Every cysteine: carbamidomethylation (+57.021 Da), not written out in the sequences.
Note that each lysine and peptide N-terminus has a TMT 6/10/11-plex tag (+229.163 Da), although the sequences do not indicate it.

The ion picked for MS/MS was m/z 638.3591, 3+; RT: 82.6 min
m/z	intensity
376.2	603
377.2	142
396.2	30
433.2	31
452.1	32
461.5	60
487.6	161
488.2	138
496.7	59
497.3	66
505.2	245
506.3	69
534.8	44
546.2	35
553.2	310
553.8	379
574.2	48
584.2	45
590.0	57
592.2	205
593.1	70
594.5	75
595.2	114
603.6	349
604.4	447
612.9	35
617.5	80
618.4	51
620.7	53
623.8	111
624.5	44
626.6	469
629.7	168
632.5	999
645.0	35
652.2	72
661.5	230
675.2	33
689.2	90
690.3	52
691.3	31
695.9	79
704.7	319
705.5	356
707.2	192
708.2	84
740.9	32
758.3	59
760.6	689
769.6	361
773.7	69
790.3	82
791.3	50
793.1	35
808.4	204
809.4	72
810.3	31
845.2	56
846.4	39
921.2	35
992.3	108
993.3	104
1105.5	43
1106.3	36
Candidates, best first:
  SLTNLSFLTDSEK (firm)
PTMs: only the fixed ones | Elemental formula: C79[13C]8H143N17[15N]2O28 | Precursor error: -0.2 ppm | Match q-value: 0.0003 | Source protein: Neuron navigator 1 (Nav1, Q8CH77) | Protein positions: 93-105 | Taxon: Mus musculus | Measured neutral mass: 1912.055 Da
Marked peaks: 376.2 y1+, 377.2 y1+ M+1, 487.6 b7-H2O++, 496.7 b7++, 505.2 y2+, 506.3 y2+ M+1, 534.8 y7++, 553.8 b8++, 574.2 y3-H2O+, 592.2 y3+, 593.1 y3+ M+1, 595.2 b9-H2O++ or b9-NH3++, 603.6 b9++, 632.5 precursor-H2O+++, 661.5 b10++, 689.2 y4-H2O+, 704.7 b11++, 707.2 y4+, 708.2 y4+ M+1, 758.3 b5+, 760.6 b12-H2O++, 769.6 b12++, 808.4 y5+, 809.4 y5+ M+1, 1105.5 b8+, 1106.3 b8+ M+1

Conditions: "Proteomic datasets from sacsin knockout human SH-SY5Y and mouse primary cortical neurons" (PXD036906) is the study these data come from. Sample species: Mus musculus. Protease: trypsin. Fragmentation | CID. Fragment masses are of low resolution, good to about 0.5 m/z.